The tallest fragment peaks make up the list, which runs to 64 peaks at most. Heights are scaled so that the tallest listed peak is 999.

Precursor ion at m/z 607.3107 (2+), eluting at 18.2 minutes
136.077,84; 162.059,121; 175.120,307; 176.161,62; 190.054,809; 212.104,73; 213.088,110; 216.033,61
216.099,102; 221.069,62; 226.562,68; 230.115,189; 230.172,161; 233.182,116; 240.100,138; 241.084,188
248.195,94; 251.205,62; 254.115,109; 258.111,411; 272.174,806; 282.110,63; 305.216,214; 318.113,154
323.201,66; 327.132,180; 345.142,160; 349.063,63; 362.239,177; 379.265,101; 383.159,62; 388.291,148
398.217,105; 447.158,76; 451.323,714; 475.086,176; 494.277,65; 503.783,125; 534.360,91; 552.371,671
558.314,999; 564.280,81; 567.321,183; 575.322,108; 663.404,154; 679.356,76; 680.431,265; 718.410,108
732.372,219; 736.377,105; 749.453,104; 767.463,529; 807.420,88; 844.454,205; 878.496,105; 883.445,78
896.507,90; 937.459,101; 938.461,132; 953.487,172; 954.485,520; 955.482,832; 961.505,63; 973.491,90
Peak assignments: a1 at 162.059, b1 at 190.054, b2-CH4SO at 254.115, tag ion at 305.216, b2 at 318.113, internal QES-H2O at 327.132, internal QES at 345.142, b3-CH4SO at 383.159, b3 at 447.158, y1 at 451.323, y6-H2O^2 at 503.783, y2-H2O at 534.360, y2 at 552.371, y3-NH3 at 663.404, y3 at 680.431, y4-H2O at 749.453, y4 at 767.463, y5-H2O at 878.496, y5 at 896.507
Call: (+42.01)-M(+15.99)QESQTK(+304.21)
Chance of being right: 99%
Elemental formula: C43[13C]7H85N11[15N]2O19S
Mass error: +7.2 ppm
Matched intensity: 37%
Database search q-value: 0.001
Source protein: Brefeldin A-inhibited guanine nucleotide-exchange protein 2 (Arfgef2, A2A5R2)
Protein positions: 1-7
Order not shown by the fragments: none

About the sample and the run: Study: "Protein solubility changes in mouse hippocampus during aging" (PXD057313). Source organism: Mus musculus. The proteins were cleaved with trypsin. Instrument used: Orbitrap Exploris 480. Fragmentation used: HCD.